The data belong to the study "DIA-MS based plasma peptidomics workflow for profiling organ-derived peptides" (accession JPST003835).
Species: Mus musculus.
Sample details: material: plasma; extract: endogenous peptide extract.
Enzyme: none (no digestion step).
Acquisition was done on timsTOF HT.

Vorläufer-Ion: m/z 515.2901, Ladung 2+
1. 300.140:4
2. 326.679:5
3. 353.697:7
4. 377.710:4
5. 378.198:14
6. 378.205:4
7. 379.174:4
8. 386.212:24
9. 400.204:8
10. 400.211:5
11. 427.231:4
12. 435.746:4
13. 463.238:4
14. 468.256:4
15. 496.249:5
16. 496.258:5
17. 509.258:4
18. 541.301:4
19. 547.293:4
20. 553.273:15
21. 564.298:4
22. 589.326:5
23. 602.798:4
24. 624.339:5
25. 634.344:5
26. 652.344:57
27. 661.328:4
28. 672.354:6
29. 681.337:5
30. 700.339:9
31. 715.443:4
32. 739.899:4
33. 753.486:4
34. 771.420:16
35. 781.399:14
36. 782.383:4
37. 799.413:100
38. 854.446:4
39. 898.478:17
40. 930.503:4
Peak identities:
930.503,y9
496.249,b5
553.273,b6 +G
652.344,b7 +V
326.679,b7^2
799.413,b8 +F
400.211,b8^2
898.478,b9 +V
377.710,y7-18^2
781.399,b8-18
468.256,a5
771.420,a8
First choice: VGTTHGVFVL (prob. 99%)
Calculated monoisotopic mass: 1028.5655 Da
Mass error: +0.2 ppm
Bonds covered: 6 of 9
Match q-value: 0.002
Source protein: Fucose-1-phosphate guanylyltransferase (Fpgt, G5E8F4)
Location: 191-200
Organism: Mus musculus
Measured neutral mass: 1028.566 Da
Order taken from the database: G2-H5